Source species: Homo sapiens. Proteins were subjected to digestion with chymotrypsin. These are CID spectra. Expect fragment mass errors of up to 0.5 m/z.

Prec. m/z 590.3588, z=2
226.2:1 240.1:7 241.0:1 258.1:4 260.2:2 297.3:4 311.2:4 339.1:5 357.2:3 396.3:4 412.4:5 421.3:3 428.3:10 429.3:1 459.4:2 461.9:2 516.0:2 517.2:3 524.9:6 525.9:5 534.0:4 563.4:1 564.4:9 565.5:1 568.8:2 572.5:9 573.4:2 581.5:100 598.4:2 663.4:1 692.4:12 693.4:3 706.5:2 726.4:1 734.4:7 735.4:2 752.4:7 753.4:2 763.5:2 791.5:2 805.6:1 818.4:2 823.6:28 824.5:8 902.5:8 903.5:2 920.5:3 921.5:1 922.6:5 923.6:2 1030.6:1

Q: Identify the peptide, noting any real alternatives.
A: EQVPKGLPAKL
Assignment confidence: near certain, 99%

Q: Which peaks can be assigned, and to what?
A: parent-H2O^2+ at 581.5; y8 at 823.6; y4 at 428.3; b5-H2O at 564.4; y8 M+1 at 824.5; b9-H2O at 902.5; b7-H2O at 734.4; b7 at 752.4; b2-H2O at 240.1; y9 at 922.6; b3-H2O at 339.1; y8^2+ at 412.4; b2 at 258.1; b9 at 920.5; b3 at 357.2; y2 at 260.2; b7 M+1 at 753.4; y9 M+1 at 923.6; b5-H2O M+1 at 565.5; y4 M+1 at 429.3; b9 M+1 at 921.5

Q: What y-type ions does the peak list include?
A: y2, y4, y8 and y9.

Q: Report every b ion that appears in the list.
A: b2, b3, b7 and b9.

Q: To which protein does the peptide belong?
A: Monocyte differentiation antigen CD14 (CD14, P08571), residues 289 to 299.

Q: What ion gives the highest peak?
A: Peak m/z 581.5 -> parent-H2O^2+: the whole peptide after loss of water.